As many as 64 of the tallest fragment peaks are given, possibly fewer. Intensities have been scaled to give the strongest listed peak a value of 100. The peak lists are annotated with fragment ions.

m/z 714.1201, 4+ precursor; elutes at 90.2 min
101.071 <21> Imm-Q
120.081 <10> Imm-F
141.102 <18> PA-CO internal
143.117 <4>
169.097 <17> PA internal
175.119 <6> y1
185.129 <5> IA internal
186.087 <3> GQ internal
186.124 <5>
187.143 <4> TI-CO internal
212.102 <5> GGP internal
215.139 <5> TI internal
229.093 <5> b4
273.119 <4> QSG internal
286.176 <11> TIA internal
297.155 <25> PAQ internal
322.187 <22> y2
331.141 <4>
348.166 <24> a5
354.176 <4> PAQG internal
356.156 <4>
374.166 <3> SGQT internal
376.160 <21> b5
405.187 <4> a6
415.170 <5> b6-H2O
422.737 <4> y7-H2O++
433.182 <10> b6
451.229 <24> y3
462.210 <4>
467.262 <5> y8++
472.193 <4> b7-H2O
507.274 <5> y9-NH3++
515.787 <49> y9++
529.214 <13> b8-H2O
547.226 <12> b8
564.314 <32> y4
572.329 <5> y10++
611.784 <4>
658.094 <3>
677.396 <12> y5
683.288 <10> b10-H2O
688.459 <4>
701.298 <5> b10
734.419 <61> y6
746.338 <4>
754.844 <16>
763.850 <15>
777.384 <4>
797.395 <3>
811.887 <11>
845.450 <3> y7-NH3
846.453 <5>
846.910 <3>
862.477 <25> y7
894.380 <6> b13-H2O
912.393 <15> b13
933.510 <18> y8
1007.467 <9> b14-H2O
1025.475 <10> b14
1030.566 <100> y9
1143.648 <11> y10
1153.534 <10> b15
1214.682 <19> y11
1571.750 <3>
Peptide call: GGGGFGGGPGPGGLQSGQTIALPAQGLIEFR
Probability correct: 99%
Other candidates: none
Chemical formula: C126H197N37O39
Mass error: -2.0 ppm
Share of listed intensity explained: 88%
Bonds covered: 19 of 30
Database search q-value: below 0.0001
From protein: Transcriptional regulator protein Pur-beta (Purb, O35295)
Protein positions: 165-195
Protein's organism: Mus musculus
Neutral mass: 2852.451 Da
Order not fixed by the main ion series: P9-G10, P11-G13, S16-I20

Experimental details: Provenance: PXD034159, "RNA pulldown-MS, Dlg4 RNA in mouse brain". The sample was obtained from Mus musculus. The study aims to find brain RNA-binding proteins that prefer m6A-modified RNA. Biotinylated RNA baits from a known m6A site in the Dlg4 (PSD-95) mRNA 3'-UTR, carrying m6A or unmodified A, were used for pulldowns from mouse brain lysate. Enrichment was compared against the A-RNA and no-RNA pulldowns. Sample details: material: brain lysate; extract: RNA pulldown eluate (biotin elution). Digested with trypsin. Acquired on Q Exactive HF.